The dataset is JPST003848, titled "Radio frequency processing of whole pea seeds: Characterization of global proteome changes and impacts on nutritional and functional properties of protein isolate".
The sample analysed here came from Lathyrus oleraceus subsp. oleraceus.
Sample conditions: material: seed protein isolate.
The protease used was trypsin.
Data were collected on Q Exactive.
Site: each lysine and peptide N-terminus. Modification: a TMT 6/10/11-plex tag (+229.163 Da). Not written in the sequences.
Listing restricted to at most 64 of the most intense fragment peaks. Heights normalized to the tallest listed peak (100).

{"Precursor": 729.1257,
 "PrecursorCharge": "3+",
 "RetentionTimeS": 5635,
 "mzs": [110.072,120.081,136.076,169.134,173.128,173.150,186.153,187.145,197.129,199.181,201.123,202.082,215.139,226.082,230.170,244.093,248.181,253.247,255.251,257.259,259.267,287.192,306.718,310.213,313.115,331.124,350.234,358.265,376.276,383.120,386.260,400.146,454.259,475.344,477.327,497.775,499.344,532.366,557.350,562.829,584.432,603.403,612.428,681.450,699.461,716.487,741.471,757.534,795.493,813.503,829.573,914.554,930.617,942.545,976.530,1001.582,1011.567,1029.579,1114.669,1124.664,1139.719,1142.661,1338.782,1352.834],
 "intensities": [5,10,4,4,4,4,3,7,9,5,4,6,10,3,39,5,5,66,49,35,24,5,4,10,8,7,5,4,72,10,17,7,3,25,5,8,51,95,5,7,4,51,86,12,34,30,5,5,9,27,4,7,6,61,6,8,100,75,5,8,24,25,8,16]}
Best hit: GVLISNESIITLLAGVK (prob. 0.99)
Monoisotopic mass: 2184.3499 Da | Error: +2.5 ppm | Backbone bonds with an ion: 16 of 16 | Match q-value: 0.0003 | From protein: Long-chain-fatty-acid--CoA ligase (KIW84_025425, A0A9D5BD63) | Taxon: Pisum sativum | Measured neutral mass: 2184.355 Da | Order taken from the database: none
Peak labels: y1 = 376.276; y2 = 475.344; y3 = 532.366; y4 = 603.403; y5 = 716.487; y6 = 829.573; y7 = 930.617; b1 = 287.192; b2 = 386.260; b3 = 499.344; b4 = 612.428; b5 = 699.461; b6 = 813.503; b7 = 942.545; b8 = 1029.579; b9 = 1142.661; y5-NH3++ = 350.234; b5-H2O = 681.450; b6-H2O = 795.493; b8-H2O = 1011.567; b11-H2O = 1338.782; a2 = 358.265; a4 = 584.432; a7 = 914.554; a8 = 1001.582; a9 = 1114.669; internal-IS-CO = 173.128; internal-IT-CO = 187.145; internal-IT-H2O = 197.129; internal-IS = 201.123; internal-SN = 202.082; internal-IT = 215.139; internal-NE-H2O = 226.082; internal-NE = 244.093; internal-SNE-H2O = 313.115; internal-SNE = 331.124; intact tag = 230.170